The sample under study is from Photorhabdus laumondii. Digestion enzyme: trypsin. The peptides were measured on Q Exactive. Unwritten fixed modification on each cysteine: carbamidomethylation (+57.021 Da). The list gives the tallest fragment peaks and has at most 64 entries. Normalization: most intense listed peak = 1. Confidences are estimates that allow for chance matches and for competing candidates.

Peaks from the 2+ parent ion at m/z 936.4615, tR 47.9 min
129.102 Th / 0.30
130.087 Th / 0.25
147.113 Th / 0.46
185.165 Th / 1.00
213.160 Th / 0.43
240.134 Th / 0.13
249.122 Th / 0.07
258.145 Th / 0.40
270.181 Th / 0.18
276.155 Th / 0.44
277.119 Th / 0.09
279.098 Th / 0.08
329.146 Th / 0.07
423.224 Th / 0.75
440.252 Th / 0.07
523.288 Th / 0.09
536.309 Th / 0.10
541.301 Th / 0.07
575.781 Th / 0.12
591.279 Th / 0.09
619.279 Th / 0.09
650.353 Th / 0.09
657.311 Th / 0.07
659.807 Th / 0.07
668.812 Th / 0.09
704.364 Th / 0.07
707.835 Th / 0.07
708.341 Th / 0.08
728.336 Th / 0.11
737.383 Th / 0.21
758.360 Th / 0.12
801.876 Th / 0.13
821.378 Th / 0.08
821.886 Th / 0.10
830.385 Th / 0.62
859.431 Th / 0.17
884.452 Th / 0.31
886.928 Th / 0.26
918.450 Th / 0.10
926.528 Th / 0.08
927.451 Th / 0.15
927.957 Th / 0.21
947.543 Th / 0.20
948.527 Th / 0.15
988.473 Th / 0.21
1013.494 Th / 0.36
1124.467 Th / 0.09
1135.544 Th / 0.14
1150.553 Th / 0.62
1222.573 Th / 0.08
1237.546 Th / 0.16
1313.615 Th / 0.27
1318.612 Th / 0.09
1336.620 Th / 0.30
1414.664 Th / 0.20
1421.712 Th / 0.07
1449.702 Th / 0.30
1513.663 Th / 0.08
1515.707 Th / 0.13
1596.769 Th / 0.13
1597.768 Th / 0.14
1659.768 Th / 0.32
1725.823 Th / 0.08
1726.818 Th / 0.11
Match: VIGSTTYHEFSNIFEK
Conf.: 99%
Mods: none; Chemical formula: C86H126N20O27; Theoretical neutral mass: 1870.9101 Da; Error: -0.9 ppm; Share of listed intensity explained: 88%; Backbone bonds with an ion: 15 of 15; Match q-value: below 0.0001; Source protein: ATP-dependent Clp protease ATP-binding subunit ClpA (clpA, A0A6L9JI04); Position in protein: 317-332; Taxon: Photorhabdus laumondii; Order taken from the database: none
Assignments:
147.113  y(1) +K
276.155  y(2) +E
423.224  y(3) +F
536.309  y(4) +I
650.353  y(5) +N
737.383  y(6) +S
884.452  y(7) +F
1013.494  y(8) +E
1150.553  y(9) +H
575.781  y(9)^2
1313.615  y(10) +Y
657.311  y(10)^2
1414.664  y(11) +T
707.835  y(11)^2
1515.707  y(12) +T
758.360  y(12)^2
801.876  y(13)^2 +S
1659.768  y(14) +G
830.385  y(14)^2
886.928  y(15)^2 +I
213.160  b(2) +VI
270.181  b(3) +G
859.431  b(8)
988.473  b(9) +E
1135.544  b(10) +F
1222.573  b(11) +S
1336.620  b(12) +N
668.812  b(12)^2
1449.702  b(13) +I
1596.769  b(14) +F
1725.823  b(15) +E
129.102  y(1)-H2O
130.087  y(1)-NH3
258.145  y(2)-H2O
821.378  y(14)-H2O^2
440.252  b(5)-H2O
541.301  b(6)-H2O
704.364  b(7)-H2O
1318.612  b(12)-H2O
659.807  b(12)-H2O^2
185.165  a(2)
1421.712  a(13)
927.451  precursor-H2O^2
927.957  precursor-NH3^2
249.122  int(EF-CO)
277.119  int(EF)
708.341  y(11)^2+i
821.886  y(14)-H2O^2+i
1597.768  b(14)+i
1726.818  b(15)+i